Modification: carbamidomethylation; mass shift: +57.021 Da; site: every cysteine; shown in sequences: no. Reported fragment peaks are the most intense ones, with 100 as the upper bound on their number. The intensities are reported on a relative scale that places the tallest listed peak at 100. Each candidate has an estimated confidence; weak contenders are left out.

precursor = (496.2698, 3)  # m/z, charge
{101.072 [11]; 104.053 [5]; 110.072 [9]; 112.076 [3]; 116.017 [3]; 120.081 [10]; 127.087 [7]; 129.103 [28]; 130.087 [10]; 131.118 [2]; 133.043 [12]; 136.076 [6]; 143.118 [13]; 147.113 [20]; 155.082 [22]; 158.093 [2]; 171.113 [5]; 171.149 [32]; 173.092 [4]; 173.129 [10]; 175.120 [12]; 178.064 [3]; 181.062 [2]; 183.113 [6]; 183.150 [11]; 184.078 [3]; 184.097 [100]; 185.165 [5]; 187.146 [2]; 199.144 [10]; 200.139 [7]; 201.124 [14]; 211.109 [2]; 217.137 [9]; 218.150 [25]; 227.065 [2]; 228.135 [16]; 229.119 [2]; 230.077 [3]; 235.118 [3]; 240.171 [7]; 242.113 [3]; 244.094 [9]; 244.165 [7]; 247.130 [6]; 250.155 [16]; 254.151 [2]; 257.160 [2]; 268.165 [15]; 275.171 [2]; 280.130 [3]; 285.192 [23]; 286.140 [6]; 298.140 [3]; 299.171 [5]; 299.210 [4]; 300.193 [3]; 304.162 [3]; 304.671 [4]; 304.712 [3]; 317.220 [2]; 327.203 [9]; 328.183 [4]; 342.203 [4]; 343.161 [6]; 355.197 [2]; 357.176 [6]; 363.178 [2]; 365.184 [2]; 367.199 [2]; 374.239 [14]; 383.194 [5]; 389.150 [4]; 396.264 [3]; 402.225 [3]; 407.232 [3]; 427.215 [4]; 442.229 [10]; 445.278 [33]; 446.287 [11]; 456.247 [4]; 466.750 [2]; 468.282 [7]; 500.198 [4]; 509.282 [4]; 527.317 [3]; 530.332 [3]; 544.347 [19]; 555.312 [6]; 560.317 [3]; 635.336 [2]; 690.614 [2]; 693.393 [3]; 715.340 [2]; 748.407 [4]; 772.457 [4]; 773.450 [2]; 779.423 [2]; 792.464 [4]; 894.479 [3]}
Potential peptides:
- VVQDLCK[+100.0160]VAGVAK [near certain]
Modified residues: succinylation on K7
Molecular formula: C64H111N17O21S
Theoretical neutral mass: 1485.7861 Da
Precursor mass error: +1.0 ppm
Matched intensity: 41%
Cleavages seen: 11 of 12
From protein: Electron transfer flavoprotein subunit alpha, mitochondrial (Etfa, Q99LC5)
Location: 63-75
Organism: Mus musculus
Observed mass: 1485.788 Da
Labelled peaks:
445.278 y5
171.149 a2
129.103 y1-18
218.150 y2
147.113 y1
544.347 y6
228.135 int(VAG)
201.124 y2-17
374.239 y4
133.043 imm(C(cam))
101.072 imm(Q)
442.229 b4
130.087 y1-17
199.144 b2
327.203 b3
200.139 y2-18
357.176 int(QDL)
555.312 b5
343.161 int(VQD)
299.171 int(AGVA)
456.247 int(VQDL)
389.150 int(DLC)
772.457 y7
299.210 a3
527.317 y6-17
300.193 y3-17
317.220 y3
715.340 b6
635.336 b11^2
466.750 y8^2

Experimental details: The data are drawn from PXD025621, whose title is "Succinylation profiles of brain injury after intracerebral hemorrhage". This one is from Mus musculus. Conditions of this sample: strain: C57BL/6; material: brain tissue; treatment: sham (saline injection); time: 3 days after surgery; extract: succinyllysine-enriched peptides. enzyme=trypsin. Fragmentation: HCD; instrument: Q Exactive HF.